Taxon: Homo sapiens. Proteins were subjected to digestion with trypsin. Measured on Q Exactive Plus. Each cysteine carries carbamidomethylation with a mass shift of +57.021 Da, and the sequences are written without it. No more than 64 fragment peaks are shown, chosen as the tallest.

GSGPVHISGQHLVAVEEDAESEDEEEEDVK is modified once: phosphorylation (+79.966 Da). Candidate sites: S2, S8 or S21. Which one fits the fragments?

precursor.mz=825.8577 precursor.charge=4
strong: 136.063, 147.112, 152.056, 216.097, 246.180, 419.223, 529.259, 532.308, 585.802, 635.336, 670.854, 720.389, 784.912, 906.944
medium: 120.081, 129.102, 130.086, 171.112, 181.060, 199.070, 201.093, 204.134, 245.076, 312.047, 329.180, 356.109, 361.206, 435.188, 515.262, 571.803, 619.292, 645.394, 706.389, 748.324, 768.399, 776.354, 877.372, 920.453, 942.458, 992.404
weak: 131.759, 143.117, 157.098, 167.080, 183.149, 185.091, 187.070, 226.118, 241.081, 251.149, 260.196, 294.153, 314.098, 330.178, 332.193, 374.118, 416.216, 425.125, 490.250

Localized to S21: GSGPVHISGQHLVAVEEDAES[Phospho]EDEEEEDVK. A modification at S21 accounts for b12^2+ at 585.802, b14^2+ at 670.854 and b18^2+ at 906.944, whereas one at S8 does not. b12^2+ at 585.802, b14^2+ at 670.854 and b18^2+ at 906.944 can be matched with the modification on S21, but not with it on S2.

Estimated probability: 0.99
Peak assignments:
mz,ion
585.80,b12^2+
670.85,b14^2+
906.94,b18^2+
720.39,b15^2+
635.34,b13^2+
529.26,b11^2+
147.11,y1
246.18,y2
784.91,b16^2+
992.40,y8
877.37,y7
619.29,y5
361.21,y3
748.32,y6
130.09,y1-17
245.08,internal ED
920.45,b10
942.46,b19^2+
356.11,internal EED-18
129.10,y1-18
171.11,internal VA
490.25,y4
251.15,internal HI
187.07,internal DA
374.12,internal EED
143.12,internal VA-28